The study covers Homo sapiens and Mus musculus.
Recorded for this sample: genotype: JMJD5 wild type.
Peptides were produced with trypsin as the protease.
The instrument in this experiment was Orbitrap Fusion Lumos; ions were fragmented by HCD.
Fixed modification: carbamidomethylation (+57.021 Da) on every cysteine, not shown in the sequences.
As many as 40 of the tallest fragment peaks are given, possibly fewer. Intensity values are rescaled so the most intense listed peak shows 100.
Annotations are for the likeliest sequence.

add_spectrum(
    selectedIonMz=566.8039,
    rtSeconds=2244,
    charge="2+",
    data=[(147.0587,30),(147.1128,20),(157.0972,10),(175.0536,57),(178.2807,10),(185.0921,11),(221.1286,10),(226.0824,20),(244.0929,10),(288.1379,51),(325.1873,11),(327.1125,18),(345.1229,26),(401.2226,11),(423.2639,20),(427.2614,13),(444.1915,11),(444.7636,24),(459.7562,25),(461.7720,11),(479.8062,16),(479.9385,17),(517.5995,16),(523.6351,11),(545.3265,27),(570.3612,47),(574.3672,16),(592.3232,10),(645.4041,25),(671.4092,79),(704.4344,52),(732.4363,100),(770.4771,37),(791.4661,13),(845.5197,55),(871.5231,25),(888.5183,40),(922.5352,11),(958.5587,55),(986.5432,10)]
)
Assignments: 147.11 [y1+] | 570.36 [y5+] | 671.41 [y6+] | 770.48 [y7+] | 871.52 [y8+] | 958.56 [y9+] | 175.05 [b1+] | 427.26 [y8-H2O++] | 345.12 [b3-H2O+] | 444.19 [b4-H2O+] | 147.06 [a1+] | 325.19 [internal PNI]
Proposed sequence: (carb)-MSTVTPNIVK (probable, 90%)
Precursor mass error: -2.2 ppm | Intensity explained: 39% | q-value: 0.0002 | Precursor neutral mass: 1131.593 Da | Stretches of unproven order: P6-V9